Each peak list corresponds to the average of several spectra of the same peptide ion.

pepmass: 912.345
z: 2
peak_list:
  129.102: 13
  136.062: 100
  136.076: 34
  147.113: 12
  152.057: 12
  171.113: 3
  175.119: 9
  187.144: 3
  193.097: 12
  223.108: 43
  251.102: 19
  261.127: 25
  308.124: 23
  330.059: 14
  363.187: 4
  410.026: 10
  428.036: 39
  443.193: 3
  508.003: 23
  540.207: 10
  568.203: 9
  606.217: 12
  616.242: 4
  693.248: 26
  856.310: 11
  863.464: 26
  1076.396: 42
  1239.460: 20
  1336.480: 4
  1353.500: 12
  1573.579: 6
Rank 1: SYGYNYYGYSY[+79.9663]SEK
Confidence in the match: very high
Formula: C82H103N16O30P; Calculated mass: 1822.6764 Da; Matched intensity: 50%; Protein match: Tyrosine-protein kinase etk (etk, P38134); Species: Escherichia coli
Fragment ions: 129.102 = y(1)-H2O, 136.076 = imm Y, 147.113 = y(1), 223.108 = a(2), 251.102 = b(2), 308.124 = b(3), 363.187 = y(3), 568.203 = b(5)-NH3, 606.217 = y(4), 693.248 = y(5), 856.310 = y(6), 1076.396 = y(8), 1239.460 = y(9), 1336.480 = y(10)-NH3, 1353.500 = y(10), 1573.579 = y(12)

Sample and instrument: Organism of origin: Escherichia coli. Frag. method: HCD.